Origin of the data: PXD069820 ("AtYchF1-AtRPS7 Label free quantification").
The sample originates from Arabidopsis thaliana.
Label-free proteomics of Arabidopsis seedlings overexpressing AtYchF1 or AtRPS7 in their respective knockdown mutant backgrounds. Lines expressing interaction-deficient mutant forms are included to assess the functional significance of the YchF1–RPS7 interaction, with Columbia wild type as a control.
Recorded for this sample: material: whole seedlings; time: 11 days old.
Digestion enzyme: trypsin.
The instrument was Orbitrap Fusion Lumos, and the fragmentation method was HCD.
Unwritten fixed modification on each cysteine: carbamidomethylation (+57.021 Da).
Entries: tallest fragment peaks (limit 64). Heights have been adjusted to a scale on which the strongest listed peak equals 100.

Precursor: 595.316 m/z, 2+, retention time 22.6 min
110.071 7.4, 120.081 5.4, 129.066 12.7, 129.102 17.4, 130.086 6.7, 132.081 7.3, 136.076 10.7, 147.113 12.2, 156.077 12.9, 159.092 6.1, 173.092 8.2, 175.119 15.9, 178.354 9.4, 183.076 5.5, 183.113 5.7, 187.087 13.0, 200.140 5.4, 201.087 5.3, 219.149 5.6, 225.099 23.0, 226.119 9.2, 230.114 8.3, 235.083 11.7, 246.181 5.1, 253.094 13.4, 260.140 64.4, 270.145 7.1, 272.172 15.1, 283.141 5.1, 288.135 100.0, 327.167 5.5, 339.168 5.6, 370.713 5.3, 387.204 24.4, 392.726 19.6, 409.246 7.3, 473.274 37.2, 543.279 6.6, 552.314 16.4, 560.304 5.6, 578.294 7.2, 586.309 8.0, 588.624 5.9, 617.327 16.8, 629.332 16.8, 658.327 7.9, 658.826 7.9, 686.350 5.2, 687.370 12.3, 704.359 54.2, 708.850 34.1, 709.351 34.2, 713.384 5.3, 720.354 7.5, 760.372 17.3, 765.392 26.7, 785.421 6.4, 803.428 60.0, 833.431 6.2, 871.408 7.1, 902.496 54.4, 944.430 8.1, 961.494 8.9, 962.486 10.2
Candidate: TWVVSGSPQTK (prob. 0.99)
Formula: C53H84N14O17
Theoretical neutral mass: 1188.6139 Da
Share of listed intensity explained: 51%
Cleavages seen: 7 of 10
Precursor neutral mass: 1188.617 Da
Termini: one end was not made by the enzyme
Order taken from the database: T1-W2, P8-T10
Identified fragments: y1-H2O = 129.102; y1-NH3 = 130.086; y1 = 147.113; W immonium = 159.092; int(PQ) = 226.119; int(QT) = 230.114; a2 = 260.140; b2 = 288.135; int(PQT) = 327.167; b3 = 387.204; y4 = 473.274; y5-NH3 = 543.279; y5 = 560.304; precursor-H2O(2+) = 586.309; y6 = 617.327; y7-H2O = 686.350; y7 = 704.359; y8-H2O = 785.421; y8 = 803.428; y9 = 902.496